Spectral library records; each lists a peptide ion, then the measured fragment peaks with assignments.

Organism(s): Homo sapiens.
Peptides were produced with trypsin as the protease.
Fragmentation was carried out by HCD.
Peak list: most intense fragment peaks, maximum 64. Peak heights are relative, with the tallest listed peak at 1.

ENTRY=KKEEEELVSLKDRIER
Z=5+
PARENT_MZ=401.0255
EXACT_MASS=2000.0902
m/z, Abund, assignment
129.066, 0.03, 
129.102, 0.10, b2^2+
130.050, 0.03, 
173.128, 0.09, 
175.119, 0.13, y1
185.164, 0.06, 
187.107, 0.03, internal VS
197.128, 0.04, 
215.139, 0.09, internal EL-CO
217.623, 0.03, 
226.628, 0.03, 
235.634, 0.04, 
240.170, 0.03, b2-NH3
241.082, 0.04, internal EE-H2O
243.133, 0.03, internal EL
259.092, 0.04, internal EE
287.176, 0.14, y4^2+
291.150, 0.03, 
300.155, 0.03, 
310.857, 0.03, 
314.152, 0.03, b5-NH3^2+
339.532, 0.06, y8^3+
344.689, 0.14, y5^2+
369.213, 0.04, b3-NH3
369.668, 0.03, 
372.555, 0.06, y9^3+
378.672, 0.03, b6-NH3^2+
387.187, 0.04, b6^2+
394.017, 0.05, 
394.218, 0.05, 
394.417, 0.05, 
397.619, 0.10, parent-NH3^5+
397.819, 0.10, parent-NH3^5+ iso1
398.220, 0.03, 
408.737, 0.52, y6^2+
412.212, 0.05, 
417.245, 0.03, y3
421.219, 0.03, 
429.730, 0.05, 
435.214, 0.04, b7-NH3^2+
443.728, 0.03, b7^2+
447.259, 0.08, 
456.765, 0.04, y7-NH3^2+
465.278, 0.32, y7^2+
484.605, 0.03, 
499.789, 0.09, y8-H2O^2+
500.283, 0.12, y8-NH3^2+
508.794, 1.00, y8^2+
549.323, 0.05, y9-H2O^2+
558.328, 0.35, y9^2+
563.320, 0.03, 
573.345, 0.03, y4
614.870, 0.10, y10^2+
645.273, 0.03, 
671.345, 0.04, y5-NH3
738.330, 0.03, 
756.340, 0.10, b6-NH3
758.354, 0.03, 
773.366, 0.05, b6
799.438, 0.04, y6-NH3
842.472, 0.03, 
851.413, 0.03, 
869.422, 0.03, b7-NH3
886.449, 0.03, b7
Chance of being right: 0.99

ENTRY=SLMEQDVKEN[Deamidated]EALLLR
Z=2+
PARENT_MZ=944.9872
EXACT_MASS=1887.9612
m/z, Abund, assignment
129.102, 0.10, 
173.128, 0.23, a2
175.119, 0.29, y1
201.123, 0.36, b2
219.100, 0.10, 
240.096, 0.05, 
244.090, 0.11, internal QD
253.117, 0.04, 
261.088, 0.17, internal ME
261.119, 0.05, 
287.139, 0.11, 
288.202, 0.04, y2
332.163, 0.20, b3
343.159, 0.04, internal QDV
355.122, 0.11, internal EQD-H2O
373.131, 0.11, internal EQD
376.149, 0.69, 
382.164, 0.10, 
389.146, 0.13, internal MEQ
401.284, 0.15, y3
426.199, 0.04, 
447.221, 0.33, 
461.204, 0.22, b4
471.210, 0.59, 
475.218, 0.38, 
478.230, 0.05, 
504.174, 0.27, internal MEQD
514.368, 0.11, y4
570.275, 0.04, 
585.406, 0.31, y5
589.260, 0.05, b5
593.344, 0.05, y10^2+
686.281, 0.05, b6-H2O
704.291, 0.27, b6
705.880, 0.05, y12-H2O^2+
706.372, 0.14, y12-NH3^2+
714.448, 0.82, y6
714.884, 0.17, y12^2+
715.466, 0.28, 
716.451, 0.04, 
770.410, 0.05, y13-H2O^2+
779.411, 0.28, y13^2+
785.351, 0.05, b7-H2O
803.359, 0.15, b7
811.468, 0.05, y7-H2O
829.475, 0.84, y7
831.459, 0.04, 
836.421, 0.05, y14-NH3^2+
844.926, 0.42, y14^2+
901.463, 0.05, y15^2+
912.485, 0.04, 
935.976, 0.16, parent-H2O^2+
936.479, 0.30, parent-NH3^2+
957.490, 0.04, 
958.516, 0.86, y8
1060.499, 0.20, b9
1086.612, 1.00, y9
1175.528, 0.24, b10
1176.515, 0.11, 
1185.680, 0.43, y10
1300.701, 0.44, y11
1411.742, 0.11, y12-NH3
1428.778, 0.11, y12
1557.796, 0.12, y13
Chance of being right: 0.99

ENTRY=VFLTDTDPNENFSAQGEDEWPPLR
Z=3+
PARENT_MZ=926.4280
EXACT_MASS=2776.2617
m/z, Abund, assignment
101.072, 0.08, immonium Q
102.056, 0.11, immonium E
104.053, 0.05, 
110.072, 0.08, 
120.081, 0.46, immonium F
129.103, 0.11, 
130.087, 0.05, 
136.076, 0.12, 
147.113, 0.09, 
159.077, 0.06, internal SA
159.092, 0.21, immonium W
175.119, 0.23, y1
185.165, 0.07, 
186.088, 0.05, internal QG
187.145, 0.05, internal LT-CO
199.181, 0.05, 
201.124, 0.06, 
212.104, 0.06, internal PN
215.140, 0.09, internal LT
217.082, 0.07, internal TD
219.150, 0.22, a2
226.119, 0.05, 
229.118, 0.06, 
235.075, 0.07, 
243.134, 0.05, 
245.078, 0.07, internal ED
246.181, 0.06, 
247.145, 0.32, b2
259.093, 0.05, 
288.204, 0.05, y2
341.146, 0.07, internal PNE
348.159, 0.08, 
360.229, 0.08, b3
385.256, 0.14, y3
455.188, 0.05, internal PNEN
465.282, 0.08, y4-NH3
482.310, 1.00, y4
546.242, 0.06, 
572.221, 0.06, 
602.259, 0.05, internal PNENF
668.389, 0.17, y5
759.426, 0.07, 
760.430, 0.10, 
792.381, 0.13, b7
797.432, 0.07, y6
859.499, 0.05, 
860.501, 0.05, 
912.459, 0.13, y7
919.464, 0.05, 
945.368, 0.10, 
958.567, 0.08, 
1041.503, 0.08, y8
1043.473, 0.05, 
1058.642, 0.05, 
1098.524, 0.35, y9
1132.521, 0.05, b10
1174.517, 0.05, 
1187.681, 0.05, 
1209.560, 0.07, y10-NH3
1226.583, 0.09, y10
1297.618, 0.11, y11
1317.732, 0.06, 
1384.654, 0.12, y12
1502.813, 0.08, 
Chance of being right: 0.99